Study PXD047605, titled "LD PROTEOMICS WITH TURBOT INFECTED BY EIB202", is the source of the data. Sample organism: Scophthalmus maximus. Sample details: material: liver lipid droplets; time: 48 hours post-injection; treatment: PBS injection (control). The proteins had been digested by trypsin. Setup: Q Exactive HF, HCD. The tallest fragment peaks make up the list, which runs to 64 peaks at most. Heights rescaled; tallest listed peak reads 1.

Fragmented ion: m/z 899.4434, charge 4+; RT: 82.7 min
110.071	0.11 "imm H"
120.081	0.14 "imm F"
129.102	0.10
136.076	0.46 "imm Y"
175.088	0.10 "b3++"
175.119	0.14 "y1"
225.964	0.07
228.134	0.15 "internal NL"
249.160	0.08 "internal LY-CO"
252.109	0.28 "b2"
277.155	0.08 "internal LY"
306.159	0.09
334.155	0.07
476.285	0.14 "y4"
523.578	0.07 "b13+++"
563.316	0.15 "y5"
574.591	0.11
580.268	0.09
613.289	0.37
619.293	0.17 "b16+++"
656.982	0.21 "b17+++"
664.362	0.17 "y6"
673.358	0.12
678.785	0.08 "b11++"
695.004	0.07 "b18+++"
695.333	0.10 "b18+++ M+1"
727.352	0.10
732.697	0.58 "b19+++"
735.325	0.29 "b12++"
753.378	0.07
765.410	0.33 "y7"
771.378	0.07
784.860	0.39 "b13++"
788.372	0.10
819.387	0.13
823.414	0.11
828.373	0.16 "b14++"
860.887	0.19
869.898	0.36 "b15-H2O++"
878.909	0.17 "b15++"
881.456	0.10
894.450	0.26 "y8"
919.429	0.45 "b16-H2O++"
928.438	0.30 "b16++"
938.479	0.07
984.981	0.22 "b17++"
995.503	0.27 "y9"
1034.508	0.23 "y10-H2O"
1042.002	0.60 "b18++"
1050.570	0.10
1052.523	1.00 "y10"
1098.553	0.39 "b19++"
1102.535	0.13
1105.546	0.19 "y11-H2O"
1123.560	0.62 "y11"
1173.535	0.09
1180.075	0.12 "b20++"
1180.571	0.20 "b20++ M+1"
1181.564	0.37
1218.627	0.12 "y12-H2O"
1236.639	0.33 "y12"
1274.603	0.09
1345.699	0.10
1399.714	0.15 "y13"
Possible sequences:
  HNPTTEFHYDNLVSTVLNLYLAGTETTSSTIR (high)
Modified residues: none | Molecular formula: C158H244N42O54 | Monoisotopic mass: 3593.7638 Da | Error: -5.4 ppm | Cleavages seen: 21 of 31 | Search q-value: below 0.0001